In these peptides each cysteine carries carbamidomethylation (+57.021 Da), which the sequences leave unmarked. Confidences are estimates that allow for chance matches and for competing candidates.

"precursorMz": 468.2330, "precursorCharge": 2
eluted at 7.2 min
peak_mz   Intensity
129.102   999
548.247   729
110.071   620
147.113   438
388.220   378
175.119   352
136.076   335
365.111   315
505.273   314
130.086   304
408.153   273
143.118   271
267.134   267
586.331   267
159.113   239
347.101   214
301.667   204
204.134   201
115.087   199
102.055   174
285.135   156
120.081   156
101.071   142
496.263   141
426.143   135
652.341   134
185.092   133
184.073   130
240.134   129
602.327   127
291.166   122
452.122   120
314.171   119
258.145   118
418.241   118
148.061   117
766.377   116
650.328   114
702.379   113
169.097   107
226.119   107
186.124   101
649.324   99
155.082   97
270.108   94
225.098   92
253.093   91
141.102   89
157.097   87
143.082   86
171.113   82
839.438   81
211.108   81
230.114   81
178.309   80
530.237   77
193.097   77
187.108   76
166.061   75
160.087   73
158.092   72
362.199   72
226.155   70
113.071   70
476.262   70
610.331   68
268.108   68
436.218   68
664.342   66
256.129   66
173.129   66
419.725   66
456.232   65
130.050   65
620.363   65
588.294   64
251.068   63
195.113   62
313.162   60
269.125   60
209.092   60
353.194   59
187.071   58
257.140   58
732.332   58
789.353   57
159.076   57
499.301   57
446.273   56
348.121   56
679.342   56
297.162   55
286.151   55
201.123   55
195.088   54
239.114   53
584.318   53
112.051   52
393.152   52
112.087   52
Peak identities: 102.055 a1, 112.087 Imm-R-NH3, 120.081 Imm-F, 129.102 y1-H2O, 130.086 y1-NH3, 147.113 y1, 186.124 y2-H2O, 187.108 y2-NH3, 204.134 y2, 269.125 b2-NH3, 286.151 b2, 291.166 y3, 388.220 y4, 530.237 b4-H2O, 548.247 b4, 732.332 b6, 789.353 b7
First choice: ERFDPSGK
Probability correct: 99%
Error: +0.6 ppm
Share of listed intensity explained: 29%
Protein match: Tubulin polymerization-promoting protein (TPPP, O94811)
Stretches of unproven order: E1-R2, F3-D4

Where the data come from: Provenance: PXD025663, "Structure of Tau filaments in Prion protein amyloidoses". Taxon: Homo sapiens. Sarkosyl-insoluble Tau from frontal cortex grey matter; urea denaturation, TCEP/chloroacetamide, trypsin/Lys-C digestion, Sep-Pak cleanup; 90 min nanoLC on 25 cm EasySpray C18, Orbitrap Fusion Lumos DDA with CID or EThcD/HCD decision tree. The sample: material: frontal cortex; clinical group: Alzheimer disease; extract: sarkosyl-insoluble Tau fraction. The peptides result from digestion with trypsin. MS2 spectra: HCD, acquired on Orbitrap Fusion Lumos.